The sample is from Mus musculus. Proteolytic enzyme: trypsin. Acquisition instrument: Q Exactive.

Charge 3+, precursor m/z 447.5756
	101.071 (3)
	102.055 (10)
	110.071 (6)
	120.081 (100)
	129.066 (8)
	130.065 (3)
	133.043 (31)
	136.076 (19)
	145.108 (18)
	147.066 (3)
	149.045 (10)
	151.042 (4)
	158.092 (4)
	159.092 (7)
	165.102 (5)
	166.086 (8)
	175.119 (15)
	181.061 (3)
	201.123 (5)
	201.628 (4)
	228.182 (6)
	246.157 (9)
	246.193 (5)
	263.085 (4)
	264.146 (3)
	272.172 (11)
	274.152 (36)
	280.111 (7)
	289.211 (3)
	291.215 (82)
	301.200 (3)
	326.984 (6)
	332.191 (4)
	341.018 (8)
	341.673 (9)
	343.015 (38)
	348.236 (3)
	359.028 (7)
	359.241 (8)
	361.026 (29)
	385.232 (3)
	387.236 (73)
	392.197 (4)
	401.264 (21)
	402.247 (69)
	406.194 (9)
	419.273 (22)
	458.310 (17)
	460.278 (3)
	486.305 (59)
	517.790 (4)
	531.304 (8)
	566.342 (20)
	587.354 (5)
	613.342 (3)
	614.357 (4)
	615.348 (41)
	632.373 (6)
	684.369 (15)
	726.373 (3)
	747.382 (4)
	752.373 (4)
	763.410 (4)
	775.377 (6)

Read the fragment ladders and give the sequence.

The precursor's neutral mass is 1339.705 Da, given m/z 447.5756 and charge 3+.

y ladder from the C-terminus, baseline water + proton = 19.018:
y1 291.215: +272.197 = K(+144.10)
y2 419.273: +128.058 = Q
y3 566.342: +147.069 = F
y4 726.373: +160.031 = C(+57.02)
MH+ minus the last y ion: 614.34 = a gap, left open

b series, N-terminal end first, starting from the mass of a proton (1.007):
b1 274.152: +273.145 = E with the terminal +144.10
b2 387.236: +113.084 = L/I
b3 486.305: +99.069 = V
b4 615.348: +129.043 = E
b5 775.377: +160.029 = C(+57.02)
From the end of the b ladder to the whole peptide (MH+, less water): 547.32 = a gap, left open

The spectrum is assigned to (itraq4)-ELVEC(cam)FQK(itraq4), calculated mass 1339.705 Da. The masses do not tell L from I, so that choice is not read from the ladders.

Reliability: firm, 99%
Assigned peaks:
* 101.071 = imm Q
* 102.055 = imm E
* 120.081 = imm F
* 133.043 = imm C(cam)
* 145.108 = cleaved tag
* 201.628 = y2-17^2+
* 246.157 = a1
* 274.152 = b1
* 291.215 = y1
* 359.241 = a2
* 387.236 = b2
* 401.264 = y2-18
* 402.247 = y2-17
* 419.273 = y2
* 458.310 = a3
* 486.305 = b3
* 566.342 = y3
* 587.354 = a4
* 615.348 = b4
* 726.373 = y4
* 747.382 = a5
* 775.377 = b5